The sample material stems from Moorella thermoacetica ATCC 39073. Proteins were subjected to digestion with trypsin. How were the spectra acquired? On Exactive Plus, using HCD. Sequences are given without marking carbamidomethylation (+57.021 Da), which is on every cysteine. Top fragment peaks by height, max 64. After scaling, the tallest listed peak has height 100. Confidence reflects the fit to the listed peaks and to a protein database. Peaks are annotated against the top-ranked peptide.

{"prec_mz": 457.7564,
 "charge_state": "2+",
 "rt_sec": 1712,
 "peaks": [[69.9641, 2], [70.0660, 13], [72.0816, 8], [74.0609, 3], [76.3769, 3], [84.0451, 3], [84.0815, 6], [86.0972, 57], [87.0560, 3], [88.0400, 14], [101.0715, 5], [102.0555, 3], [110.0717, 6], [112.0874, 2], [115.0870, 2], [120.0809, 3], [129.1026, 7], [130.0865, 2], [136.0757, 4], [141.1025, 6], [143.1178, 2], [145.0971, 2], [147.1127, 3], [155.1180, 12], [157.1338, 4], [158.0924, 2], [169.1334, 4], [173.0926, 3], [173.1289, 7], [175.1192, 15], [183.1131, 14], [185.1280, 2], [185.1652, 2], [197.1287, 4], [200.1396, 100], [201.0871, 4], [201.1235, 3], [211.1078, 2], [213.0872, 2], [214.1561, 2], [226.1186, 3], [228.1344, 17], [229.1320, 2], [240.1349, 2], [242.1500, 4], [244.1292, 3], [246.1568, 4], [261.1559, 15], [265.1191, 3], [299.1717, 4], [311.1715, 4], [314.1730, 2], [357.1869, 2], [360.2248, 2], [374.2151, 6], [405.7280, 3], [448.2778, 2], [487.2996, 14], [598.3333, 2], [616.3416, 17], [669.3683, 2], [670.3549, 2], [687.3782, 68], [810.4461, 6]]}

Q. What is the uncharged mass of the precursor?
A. 913.498 Da, the result of (m/z minus 1.00728) times 2.

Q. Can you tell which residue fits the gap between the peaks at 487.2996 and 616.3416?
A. Gap: 129.0420 | Match: glutamate (E) | Residue mass: 129.0426

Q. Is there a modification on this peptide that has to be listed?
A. No modification to report.

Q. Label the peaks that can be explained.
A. 175.1192 (y1), 246.1568 (y2), 374.2151 (y3), 487.2996 (y4), 616.3416 (y5), 687.3782 (y6), 228.1344 (b2), 299.1717 (b3), 158.0924 (y1-NH3), 229.1320 (y2-NH3), 357.1869 (y3-NH3), 598.3333 (y5-H2O), 670.3549 (y6-NH3), 211.1078 (b2-NH3), 87.0560 (a1), 200.1396 (a2), 157.1338 (internal-IA-CO), 173.0926 (internal-AE-CO), 185.1280 (internal-IA), 201.0871 (internal-AE), 214.1561 (internal-LQ-CO), 242.1500 (internal-LQ), 314.1730 (internal-IAE), 84.0451 (immonium E-H2O), 86.0972 (immonium L/I), 101.0715 (immonium Q), 102.0555 (immonium E), 112.0874 (immonium R-NH3)

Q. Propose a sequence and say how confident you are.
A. NIAELQAR [0.99]

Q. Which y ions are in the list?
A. y1, y2, y3, y4, y5 and y6.

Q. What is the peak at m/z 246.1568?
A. The peak at m/z 246.1568 belongs to y2, i.e. the last 2 residues (AR), charge 1+.

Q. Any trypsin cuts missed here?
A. Zero missed sites.